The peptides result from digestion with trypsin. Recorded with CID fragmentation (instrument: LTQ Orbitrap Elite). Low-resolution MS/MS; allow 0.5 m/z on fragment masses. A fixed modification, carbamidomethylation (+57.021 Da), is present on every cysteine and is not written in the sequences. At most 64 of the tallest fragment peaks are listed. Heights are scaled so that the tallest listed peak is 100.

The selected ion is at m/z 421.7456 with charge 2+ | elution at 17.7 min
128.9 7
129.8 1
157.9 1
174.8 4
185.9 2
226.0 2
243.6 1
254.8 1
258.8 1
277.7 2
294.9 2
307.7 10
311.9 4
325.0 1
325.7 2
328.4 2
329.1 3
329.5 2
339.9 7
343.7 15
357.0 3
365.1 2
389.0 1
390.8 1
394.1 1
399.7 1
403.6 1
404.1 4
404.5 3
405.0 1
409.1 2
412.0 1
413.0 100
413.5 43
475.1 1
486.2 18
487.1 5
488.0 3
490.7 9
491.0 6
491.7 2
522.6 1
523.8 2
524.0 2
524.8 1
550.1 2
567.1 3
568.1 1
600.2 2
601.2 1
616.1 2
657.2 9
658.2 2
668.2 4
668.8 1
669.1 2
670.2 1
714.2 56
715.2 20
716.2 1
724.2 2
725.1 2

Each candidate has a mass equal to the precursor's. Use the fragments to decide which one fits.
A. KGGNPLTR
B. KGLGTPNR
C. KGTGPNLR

A
The matched b and y ions number 12 for A, 8 for B and 7 for C.

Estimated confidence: very strong
Labelled peaks:
y(1): 174.8
y(4): 486.2
y(5): 600.2
y(6): 657.2
y(7): 714.2
b(2): 185.9
b(4): 357.0
b(6): 567.1
b(7): 668.2
b(3)-NH3: 226.0
b(4)-NH3: 339.9
p-NH3^2+: 413.5
y(4) iso1: 487.1
b(6) iso1: 568.1
y(5) iso1: 601.2
y(6) iso1: 658.2
y(7) iso1: 715.2